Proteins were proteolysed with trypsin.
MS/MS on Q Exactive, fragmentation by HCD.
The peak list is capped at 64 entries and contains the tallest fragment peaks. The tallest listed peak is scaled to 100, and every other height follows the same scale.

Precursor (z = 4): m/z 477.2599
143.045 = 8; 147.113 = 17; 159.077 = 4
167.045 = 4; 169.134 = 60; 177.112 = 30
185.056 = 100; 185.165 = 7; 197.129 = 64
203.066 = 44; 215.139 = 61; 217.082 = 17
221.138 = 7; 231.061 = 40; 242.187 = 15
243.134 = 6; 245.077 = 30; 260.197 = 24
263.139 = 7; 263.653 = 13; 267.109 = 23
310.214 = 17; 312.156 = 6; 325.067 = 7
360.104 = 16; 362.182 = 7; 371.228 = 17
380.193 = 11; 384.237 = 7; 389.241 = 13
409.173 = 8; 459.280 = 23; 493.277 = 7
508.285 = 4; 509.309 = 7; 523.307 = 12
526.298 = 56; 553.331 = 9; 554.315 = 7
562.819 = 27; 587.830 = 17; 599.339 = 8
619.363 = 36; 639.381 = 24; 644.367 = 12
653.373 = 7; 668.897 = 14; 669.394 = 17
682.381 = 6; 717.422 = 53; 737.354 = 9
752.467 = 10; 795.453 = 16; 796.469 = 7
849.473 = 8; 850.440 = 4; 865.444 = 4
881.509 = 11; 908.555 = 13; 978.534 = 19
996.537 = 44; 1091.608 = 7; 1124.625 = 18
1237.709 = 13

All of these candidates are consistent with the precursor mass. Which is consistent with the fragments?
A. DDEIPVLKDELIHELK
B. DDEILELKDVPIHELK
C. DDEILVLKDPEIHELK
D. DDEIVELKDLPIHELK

A
Matched b and y fragment ions: 17 for A, 9 for B, 9 for C and 9 for D.

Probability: 99%
Annotated peaks: y1 147.113; int PV-28 169.134; int PV 197.129; a2 203.066; int EI-28 215.139; int DE-28 217.082; b2 231.061; y2-18 242.187; int EI 243.134; int DE 245.077; y2 260.197; y4^2 263.653; int HE 267.109; int IPV 310.214; b3 360.104; int IHE-18 362.182; y3-18 371.228; int IHE 380.193; y3 389.241; int ELIH 493.277; y4-18 508.285; y4 526.298; int PVLKD 553.331; y9^2 562.819; y10^2 619.363; y5 639.381; y11^2 668.897; y11^2+i 669.394; int PVLKDE 682.381; y12^2 717.422; y6 752.467; y7 881.509; y8-18 978.534; y8 996.537; y9 1124.625; y10 1237.709